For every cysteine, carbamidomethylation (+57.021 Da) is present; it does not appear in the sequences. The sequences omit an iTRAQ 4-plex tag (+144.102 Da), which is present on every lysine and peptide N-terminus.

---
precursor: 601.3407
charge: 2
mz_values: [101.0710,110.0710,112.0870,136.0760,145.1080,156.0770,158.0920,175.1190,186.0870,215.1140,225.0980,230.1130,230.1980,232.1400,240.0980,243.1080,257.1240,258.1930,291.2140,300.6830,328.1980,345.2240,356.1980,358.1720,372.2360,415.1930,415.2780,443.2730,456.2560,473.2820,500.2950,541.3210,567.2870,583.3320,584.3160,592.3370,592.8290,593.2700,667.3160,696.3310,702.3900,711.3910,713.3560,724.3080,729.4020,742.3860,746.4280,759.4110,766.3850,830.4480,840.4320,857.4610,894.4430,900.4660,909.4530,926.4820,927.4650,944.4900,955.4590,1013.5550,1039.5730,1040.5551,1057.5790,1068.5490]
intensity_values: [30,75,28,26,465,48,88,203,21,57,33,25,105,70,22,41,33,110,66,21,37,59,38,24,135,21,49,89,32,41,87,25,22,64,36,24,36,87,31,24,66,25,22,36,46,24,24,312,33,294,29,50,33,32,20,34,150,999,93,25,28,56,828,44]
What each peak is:
  175.1190 y1 +R
  232.1400 y2 +G
  345.2240 y3 +L
  473.2820 y4 +Q
  702.3900 y6 +TQ
  759.4110 y7 +G
  830.4480 y8 +A
  944.4900 y9 +N
  258.1930 b1 +I
  372.2360 b2 +N
  443.2730 b3 +A
  500.2950 b4 +G
  729.4020 b6 +TQ
  857.4610 b7 +Q
  158.0920 y1-NH3
  215.1140 y2-NH3
  328.1980 y3-NH3
  456.2560 y4-NH3
  742.3860 y7-NH3
  926.4820 y9-H2O
  927.4650 y9-NH3
  583.3320 b5-H2O
  584.3160 b5-NH3
  711.3910 b6-H2O
  840.4320 b7-NH3
  230.1980 a1
  415.2780 a3
  592.3370 precursor-H2O²⁺
  592.8290 precursor-NH3²⁺
  186.0870 internal NA
  230.1130 internal TQ
  243.1080 internal NAG
  257.1240 internal QQ
  358.1720 internal TQQ
  415.1930 internal GTQQ
  101.0710 Imm-Q
  112.0870 Imm-R-NH3
  145.1080 tag ion
Potential peptides:
1) INAGTQQLGR (prob. 99%)
Mass error: -2.3 ppm | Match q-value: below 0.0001 | From protein: Regulator of G-protein signaling 22 (Rgs22, G3UYX5) | Organism: Mus musculus | Precursor neutral mass: 1200.667 Da | Order not fixed by the main ion series: T5-Q6

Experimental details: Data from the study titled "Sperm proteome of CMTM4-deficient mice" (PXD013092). In terms of species, the sample is from Mus musculus. Enzymatic digestion was performed using trypsin. These spectra were measured on Q Exactive.